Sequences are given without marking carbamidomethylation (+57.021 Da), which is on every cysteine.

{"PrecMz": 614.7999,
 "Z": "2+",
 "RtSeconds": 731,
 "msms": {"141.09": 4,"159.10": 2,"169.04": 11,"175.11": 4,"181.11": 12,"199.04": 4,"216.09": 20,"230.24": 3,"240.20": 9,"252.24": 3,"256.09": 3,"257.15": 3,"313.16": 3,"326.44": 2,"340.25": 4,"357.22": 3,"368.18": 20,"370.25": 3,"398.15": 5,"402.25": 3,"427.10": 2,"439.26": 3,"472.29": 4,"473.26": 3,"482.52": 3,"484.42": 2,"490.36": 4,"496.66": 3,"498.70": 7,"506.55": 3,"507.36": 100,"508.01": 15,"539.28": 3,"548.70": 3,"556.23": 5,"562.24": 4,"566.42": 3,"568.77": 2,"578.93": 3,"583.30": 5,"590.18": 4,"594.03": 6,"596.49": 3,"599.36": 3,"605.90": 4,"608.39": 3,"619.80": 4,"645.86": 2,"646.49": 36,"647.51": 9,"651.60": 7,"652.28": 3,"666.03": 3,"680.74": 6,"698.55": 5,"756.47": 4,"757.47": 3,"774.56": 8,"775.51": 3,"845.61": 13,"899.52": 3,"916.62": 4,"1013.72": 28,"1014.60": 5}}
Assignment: SQPAAQPSEASR
Certainty: 99%
Modified residues: none | Formula: C49H81N17O20 | Theoretical neutral mass: 1227.5844 Da | Intensity explained: 50% | Cleavages seen: 5 of 11 | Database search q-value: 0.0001 | Neutral mass: 1227.585 Da
Assigned peaks: y(6) (646.49) | y(7) (774.56) | y(8) (845.61) | y(9) (916.62) | y(10) (1013.72) | y(10)++ (507.36) | b(2) (216.09) | y(7)-H2O (756.47) | b(6)-NH3 (566.42) | y(6) isotope (647.51) | y(7) isotope (775.51) | y(10) isotope (1014.60)

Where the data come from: The sample analysed here came from Methylorubrum extorquens PA1. Cleaved with trypsin. The peptide ions were fragmented by HCD; the mass spectrometer was Orbitrap Fusion. The fragment scans are low resolution (about ±0.5 m/z).